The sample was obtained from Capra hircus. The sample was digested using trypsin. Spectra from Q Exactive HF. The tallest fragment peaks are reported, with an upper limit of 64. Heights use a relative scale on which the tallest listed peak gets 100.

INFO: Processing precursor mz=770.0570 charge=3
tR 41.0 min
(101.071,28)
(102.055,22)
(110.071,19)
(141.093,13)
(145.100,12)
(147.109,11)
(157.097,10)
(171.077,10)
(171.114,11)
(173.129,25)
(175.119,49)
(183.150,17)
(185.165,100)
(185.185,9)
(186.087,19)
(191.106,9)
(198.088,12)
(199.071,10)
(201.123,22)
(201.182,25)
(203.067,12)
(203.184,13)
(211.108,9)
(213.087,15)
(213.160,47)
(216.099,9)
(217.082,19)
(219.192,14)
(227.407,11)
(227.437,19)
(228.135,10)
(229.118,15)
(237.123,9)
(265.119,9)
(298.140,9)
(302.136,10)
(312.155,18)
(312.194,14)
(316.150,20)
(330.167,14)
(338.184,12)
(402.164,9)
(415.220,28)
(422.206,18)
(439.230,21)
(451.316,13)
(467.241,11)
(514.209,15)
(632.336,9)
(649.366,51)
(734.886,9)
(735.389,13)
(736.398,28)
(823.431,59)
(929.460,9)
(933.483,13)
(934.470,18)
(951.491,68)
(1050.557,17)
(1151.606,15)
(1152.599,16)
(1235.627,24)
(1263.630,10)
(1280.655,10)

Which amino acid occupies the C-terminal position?
R, arginine.

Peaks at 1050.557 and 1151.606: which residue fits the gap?
The separation is 101.049, consistent with threonine (T) at residue mass 101.048.

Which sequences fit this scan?
IVSDISEGQVETVQSSPITYR
Conf.: 99%
Other possibilities: none found

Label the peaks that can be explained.
175.119 y1 +R, 338.184 y2 +Y, 439.230 y3 +T, 649.366 y5 +PI, 736.398 y6 +S, 823.431 y7 +S, 951.491 y8 +Q, 1050.557 y9 +V, 1151.606 y10 +T, 1280.655 y11 +E, 213.160 b2 +IV, 415.220 b4 +SD, 929.460 b9, 422.206 y3-NH3, 632.336 y5-NH3, 933.483 y8-H2O, 934.470 y8-NH3, 467.241 y8-H2O^2, 1263.630 y11-NH3, 185.165 a2, 173.129 int IS-CO, 186.087 int GQ, 198.088 int QS-H2O, 199.071 int SE-H2O, 201.123 int IS, 203.067 int SD, 216.099 int QS, 217.082 int SE, 228.135 int QV, 229.118 int DI, 237.123 int TY-CO, 265.119 int TY, 298.140 int SDI-H2O, 302.136 int VSD, 312.155 int ISE-H2O, 312.194 int PIT, 316.150 int SDI, 330.167 int ISE, 402.164 int SEGQ, 101.071 imm(Q), 102.055 imm(E)

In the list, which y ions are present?
y1, y2, y3, y5, y6, y7, y8, y9, y10 and y11.

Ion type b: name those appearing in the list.
b2, b4 and b9.

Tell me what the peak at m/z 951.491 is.
m/z: 951.491 | Ion: y8 | Description: the last 8 residues (QSSPITYR), charge 1+

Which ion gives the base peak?
What appears at m/z 185.165 is a2, namely the first 2 residues (IV), charge 1+, minus CO.